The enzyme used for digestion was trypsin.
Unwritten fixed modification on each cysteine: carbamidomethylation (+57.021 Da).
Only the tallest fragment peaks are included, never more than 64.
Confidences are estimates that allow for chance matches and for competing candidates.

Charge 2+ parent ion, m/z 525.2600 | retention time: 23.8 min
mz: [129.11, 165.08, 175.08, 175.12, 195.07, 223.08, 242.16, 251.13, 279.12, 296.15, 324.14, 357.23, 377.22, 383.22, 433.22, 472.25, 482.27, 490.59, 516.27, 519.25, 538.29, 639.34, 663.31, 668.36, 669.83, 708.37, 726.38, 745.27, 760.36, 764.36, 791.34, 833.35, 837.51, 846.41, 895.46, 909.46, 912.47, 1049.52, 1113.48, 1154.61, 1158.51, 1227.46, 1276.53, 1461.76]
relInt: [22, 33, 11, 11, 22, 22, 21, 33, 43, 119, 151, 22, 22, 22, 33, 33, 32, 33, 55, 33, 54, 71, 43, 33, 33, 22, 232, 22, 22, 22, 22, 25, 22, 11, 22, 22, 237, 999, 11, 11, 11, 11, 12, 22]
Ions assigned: y(1)+ +R at 175.12, y(4)+ +LSY at 538.29, y(5)+ +T at 639.34, y(6)+ +S at 726.38, y(7)+ +W at 912.47, y(6)-H2O+ at 708.37, a(2)+ at 296.15, prec+ at 1049.52
Potential peptides:
- HWSTLSYR (0.99)
PTMs: none | Calculated monoisotopic mass: 1048.5090 Da | Intensity explained: 63% | Backbone bonds with an ion: 5 of 7 | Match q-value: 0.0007 | Stretches of unproven order: L5-Y7